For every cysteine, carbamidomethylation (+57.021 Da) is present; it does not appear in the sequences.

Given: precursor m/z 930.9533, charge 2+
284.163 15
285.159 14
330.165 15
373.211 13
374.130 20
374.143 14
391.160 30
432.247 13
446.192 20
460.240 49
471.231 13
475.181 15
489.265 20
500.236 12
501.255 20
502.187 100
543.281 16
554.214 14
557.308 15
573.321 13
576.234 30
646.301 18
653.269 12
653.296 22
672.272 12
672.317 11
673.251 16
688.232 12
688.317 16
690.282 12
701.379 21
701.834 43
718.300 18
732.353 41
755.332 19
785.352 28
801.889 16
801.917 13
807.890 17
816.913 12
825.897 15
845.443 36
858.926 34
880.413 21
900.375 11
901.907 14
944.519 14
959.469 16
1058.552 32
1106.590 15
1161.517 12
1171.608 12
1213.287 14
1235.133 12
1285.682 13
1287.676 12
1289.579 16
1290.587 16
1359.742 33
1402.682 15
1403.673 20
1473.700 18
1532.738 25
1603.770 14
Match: EVTDMNLNVINEGGIDK (99%)
Elemental formula: C77H129N21O30S
From protein: Protein Niban 2 (NIBAN2, Q96TA1)
Assigned peaks: 432.25 [y(4)] | 489.27 [y(5)] | 732.35 [y(7)] | 845.44 [y(8)] | 944.52 [y(9)] | 1058.55 [y(10)] | 1285.68 [y(12)] | 816.91 [y(15) 2+] | 330.17 [b(3)] | 576.23 [b(5)] | 690.28 [b(6)] | 807.89 [y(15)-H2O 2+] | 672.27 [b(6)-H2O] | 673.25 [b(6)-NH3] | 785.35 [b(7)-H2O] | 900.38 [b(8)-NH3]

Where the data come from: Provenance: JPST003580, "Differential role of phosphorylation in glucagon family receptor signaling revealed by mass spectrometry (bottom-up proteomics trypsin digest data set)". Sampled organism(s): Homo sapiens. Sample details: strain: FreeStyle 293-F; material: cells; treatment: vehicle (DMSO); time: 10 min. Digestion of the proteins employed trypsin.